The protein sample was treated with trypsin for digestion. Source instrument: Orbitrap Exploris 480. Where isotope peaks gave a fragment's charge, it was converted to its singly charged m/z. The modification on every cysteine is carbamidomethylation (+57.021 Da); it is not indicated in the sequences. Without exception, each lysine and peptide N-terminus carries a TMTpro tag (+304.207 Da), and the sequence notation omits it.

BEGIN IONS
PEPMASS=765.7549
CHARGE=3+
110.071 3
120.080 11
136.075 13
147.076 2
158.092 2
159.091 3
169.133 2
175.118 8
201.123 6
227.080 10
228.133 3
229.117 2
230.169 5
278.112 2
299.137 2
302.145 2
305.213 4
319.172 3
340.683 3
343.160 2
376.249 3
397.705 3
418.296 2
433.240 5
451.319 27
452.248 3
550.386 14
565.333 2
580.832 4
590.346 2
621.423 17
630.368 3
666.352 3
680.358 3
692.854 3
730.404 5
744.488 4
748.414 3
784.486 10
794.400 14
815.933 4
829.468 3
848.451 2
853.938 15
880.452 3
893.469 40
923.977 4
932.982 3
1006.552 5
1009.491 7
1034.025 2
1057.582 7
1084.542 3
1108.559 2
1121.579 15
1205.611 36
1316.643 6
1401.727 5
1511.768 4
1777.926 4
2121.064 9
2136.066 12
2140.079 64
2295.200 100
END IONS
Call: M[+15.9949]LDNVIDINYYAVK (0.99)
Modified residues: oxidation on M1
Elemental formula: C92[13C]14H169N19[15N]4O30S
Theoretical neutral mass: 2294.2478 Da
Matched intensity: 33%
Backbone bonds with an ion: 11 of 13
Observed mass: 2294.243 Da
Matched peaks:
immonium Y	136.08
cleaved tag	305.21
internal LDN	343.16
y1	451.32
b1	452.25
y2	550.39
b2	565.33
y3	621.42
b3	680.36
b4-CH4SO	730.40
y4	784.49
b4	794.40
b5-CH4SO	829.47
b5	893.47
b6	1006.55
b7-CH4SO	1057.58
b7	1121.58
b10	1511.77